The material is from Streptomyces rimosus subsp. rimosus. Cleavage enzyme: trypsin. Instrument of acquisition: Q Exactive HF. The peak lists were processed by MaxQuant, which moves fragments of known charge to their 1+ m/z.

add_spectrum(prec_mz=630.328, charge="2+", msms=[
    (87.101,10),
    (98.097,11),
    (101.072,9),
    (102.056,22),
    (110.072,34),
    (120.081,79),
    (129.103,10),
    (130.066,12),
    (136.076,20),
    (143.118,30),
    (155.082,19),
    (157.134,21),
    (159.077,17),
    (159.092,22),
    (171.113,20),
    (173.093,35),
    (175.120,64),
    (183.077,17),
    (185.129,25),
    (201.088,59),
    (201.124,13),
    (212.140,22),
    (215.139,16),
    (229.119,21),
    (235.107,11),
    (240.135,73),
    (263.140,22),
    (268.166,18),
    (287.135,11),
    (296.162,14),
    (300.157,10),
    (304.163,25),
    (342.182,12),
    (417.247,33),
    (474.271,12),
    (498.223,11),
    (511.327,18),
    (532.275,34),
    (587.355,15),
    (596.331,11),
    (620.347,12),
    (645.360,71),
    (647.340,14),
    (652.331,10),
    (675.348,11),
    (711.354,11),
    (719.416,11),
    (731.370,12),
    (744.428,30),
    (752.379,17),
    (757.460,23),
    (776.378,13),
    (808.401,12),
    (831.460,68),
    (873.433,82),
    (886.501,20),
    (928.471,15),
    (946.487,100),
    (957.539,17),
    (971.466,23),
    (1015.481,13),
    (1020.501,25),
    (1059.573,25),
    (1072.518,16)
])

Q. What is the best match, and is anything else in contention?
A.
  EAIDSVLDLER (prob. 99%)

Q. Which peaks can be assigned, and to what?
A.
102.056,a1
173.093,a2
175.120,y1
183.077,b2-H2O
201.088,b2
287.135,y2-NH3
296.162,b3-H2O
300.157,internal AID
304.163,y2
417.247,y3
498.223,b5-H2O
532.275,y4
645.360,y5
744.428,y6
831.460,y7
928.471,y8-H2O
946.487,y8
1059.573,y9

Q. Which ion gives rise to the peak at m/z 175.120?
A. Peak m/z 175.120 -> y1: the last residue (R), charge 1+.

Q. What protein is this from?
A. Succinate dehydrogenase flavoprotein subunit (sdhA2, A0ABY3Z053), residues 88 to 98.

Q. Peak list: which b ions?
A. b2.